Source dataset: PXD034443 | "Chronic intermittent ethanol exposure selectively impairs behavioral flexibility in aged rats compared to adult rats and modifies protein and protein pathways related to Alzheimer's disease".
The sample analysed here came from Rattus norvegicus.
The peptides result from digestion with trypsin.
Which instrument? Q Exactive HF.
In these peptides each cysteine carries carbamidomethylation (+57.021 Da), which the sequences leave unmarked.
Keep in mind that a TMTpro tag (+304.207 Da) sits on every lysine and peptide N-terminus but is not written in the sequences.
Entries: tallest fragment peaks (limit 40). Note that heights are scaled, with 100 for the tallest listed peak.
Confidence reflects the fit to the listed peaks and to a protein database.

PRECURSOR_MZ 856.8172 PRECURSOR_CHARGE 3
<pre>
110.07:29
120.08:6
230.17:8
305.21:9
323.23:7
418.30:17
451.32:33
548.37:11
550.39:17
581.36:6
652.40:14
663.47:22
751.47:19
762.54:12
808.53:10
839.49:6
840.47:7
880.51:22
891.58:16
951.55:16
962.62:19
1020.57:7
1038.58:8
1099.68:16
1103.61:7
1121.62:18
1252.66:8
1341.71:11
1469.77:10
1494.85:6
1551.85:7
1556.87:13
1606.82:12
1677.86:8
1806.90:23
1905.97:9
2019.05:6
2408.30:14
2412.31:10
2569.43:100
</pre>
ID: IYAVEASTMAQHAEVLVK (prob. 99%)
Formula: C103[13C]14H192N24[15N]4O33S; Mass error: +0.8 ppm; Matched intensity: 65%; Cleavages seen: 15 of 17; Source protein: Histone-arginine methyltransferase CARM1 (Carm1, Q4AE70); Position in protein: 211-228; Protein's organism: Rattus norvegicus
Peaks accounted for:
110.07 imm H
305.21 intact tag
418.30 b1
451.32 y1
550.39 y2
581.36 b2
652.40 b3
663.47 y3
751.47 b4
762.54 y4
880.51 b5
891.58 y5
951.55 b6
962.62 y6
1020.57 b7-H2O
1038.58 b7
1099.68 y7
1121.62 b8-H2O
1252.66 b9-H2O
1341.71 b10
1469.77 b11
1606.82 b12
1677.86 b13
1806.90 b14
1905.97 b15
2019.05 b16